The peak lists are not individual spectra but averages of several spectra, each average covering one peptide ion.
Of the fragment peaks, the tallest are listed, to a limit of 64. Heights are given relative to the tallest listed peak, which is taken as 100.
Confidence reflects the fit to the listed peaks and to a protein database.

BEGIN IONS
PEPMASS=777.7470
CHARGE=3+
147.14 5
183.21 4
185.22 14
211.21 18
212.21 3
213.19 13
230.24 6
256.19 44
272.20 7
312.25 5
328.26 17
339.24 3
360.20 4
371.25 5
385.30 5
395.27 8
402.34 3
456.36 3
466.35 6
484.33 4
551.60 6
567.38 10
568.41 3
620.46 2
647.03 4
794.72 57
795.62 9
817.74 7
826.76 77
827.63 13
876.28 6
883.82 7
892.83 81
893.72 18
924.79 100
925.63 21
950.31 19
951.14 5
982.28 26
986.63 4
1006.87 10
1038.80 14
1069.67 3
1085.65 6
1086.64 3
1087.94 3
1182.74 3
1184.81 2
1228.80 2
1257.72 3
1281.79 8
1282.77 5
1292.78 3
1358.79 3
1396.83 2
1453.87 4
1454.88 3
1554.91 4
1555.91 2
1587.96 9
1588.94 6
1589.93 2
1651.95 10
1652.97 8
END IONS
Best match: GVVLDPVPFDIERDLVTATM[+15.9949]K
Posterior probability: 0.99
Formula: C104H171N25O33S
Share of listed intensity explained: 46%
Bonds covered: 11 of 20
Residues whose order the peaks leave open: G1-V3, F9-D10, I11-E12, R13-V16, T17-A18, T19-M20
Ion assignments: 147.14 is y1, 185.22 is b4²⁺, 256.19 is b3, 395.27 is y3, 456.36 is a5, 484.33 is b5, 567.38 is y5, 568.41 is y5 iso1, 647.03 is y11²⁺, 826.76 is y14²⁺, 876.28 is y15²⁺, 924.79 is y16²⁺, 982.28 is y17²⁺, 1038.80 is y18²⁺, 1281.79 is b12, 1282.77 is b12 iso1, 1292.78 is y11, 1554.91 is y13, 1555.91 is y13 iso1, 1651.95 is y14, 1652.97 is y14 iso1

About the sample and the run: The sample was taken from Zea mays. Ions fragmented via HCD. Expect fragment mass errors of up to 0.5 m/z.